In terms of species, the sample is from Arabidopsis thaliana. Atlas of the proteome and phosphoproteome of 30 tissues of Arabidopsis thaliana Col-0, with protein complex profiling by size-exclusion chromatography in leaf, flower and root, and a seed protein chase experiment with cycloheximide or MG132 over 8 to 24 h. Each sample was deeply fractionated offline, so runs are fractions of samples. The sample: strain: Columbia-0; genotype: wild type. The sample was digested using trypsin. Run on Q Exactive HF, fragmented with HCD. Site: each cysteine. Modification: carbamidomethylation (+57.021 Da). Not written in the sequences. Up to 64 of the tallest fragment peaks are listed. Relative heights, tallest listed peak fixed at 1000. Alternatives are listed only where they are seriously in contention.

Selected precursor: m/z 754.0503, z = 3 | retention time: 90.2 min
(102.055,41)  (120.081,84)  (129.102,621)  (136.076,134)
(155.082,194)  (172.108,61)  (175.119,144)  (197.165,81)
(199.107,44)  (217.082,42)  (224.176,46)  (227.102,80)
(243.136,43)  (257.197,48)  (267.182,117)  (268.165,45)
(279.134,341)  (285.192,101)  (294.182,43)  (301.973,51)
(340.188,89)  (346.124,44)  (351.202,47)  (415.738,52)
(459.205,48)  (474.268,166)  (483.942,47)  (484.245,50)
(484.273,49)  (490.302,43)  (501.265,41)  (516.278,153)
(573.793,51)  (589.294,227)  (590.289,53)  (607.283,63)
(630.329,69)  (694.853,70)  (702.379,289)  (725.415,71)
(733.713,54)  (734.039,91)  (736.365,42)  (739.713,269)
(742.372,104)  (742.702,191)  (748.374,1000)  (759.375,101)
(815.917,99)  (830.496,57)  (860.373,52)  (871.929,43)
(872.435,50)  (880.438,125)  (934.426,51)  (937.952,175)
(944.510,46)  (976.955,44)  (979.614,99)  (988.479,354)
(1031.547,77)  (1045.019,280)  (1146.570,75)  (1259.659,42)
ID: (+43.01)-KLTDELEELDSNKLDAVER
P(correct): 90%
Molecular formula: C94H158N26O38
Precursor error: +2.7 ppm
Share of listed intensity explained: 57%
Cleavages seen: 16 of 18
Neutral mass: 2259.129 Da
Marked peaks: 748.374 [prec-NH3+++]; 988.479 [y17++]; 702.379 [y6]; 1045.019 [y18++]; 589.294 [y5]; 937.952 [y16++]; 474.268 [y4]; 516.278 [y9++]; 175.119 [y1]; 880.438 [y15++]; 267.182 [b2-H2O]; 285.192 [b2]; 759.375 [y13++]; 815.917 [y14++]; 1031.547 [y9]; 1146.570 [y10]; 694.853 [y12++]; 630.329 [y11++]; 172.108 [b1]; 415.738 [y7++]; 573.793 [y10++]; 872.435 [b7]; 484.245 [b4-NH3]; 257.197 [a2]; 459.205 [LTDE internal]; 944.510 [y8]; 268.165 [b2-NH3]; 346.124 [TDE internal]; 243.136 [EL internal]; 871.929 [y15-NH3++]; 1259.659 [y11]; 217.082 [TD internal]; 102.055 [imm. E]; 501.265 [b4]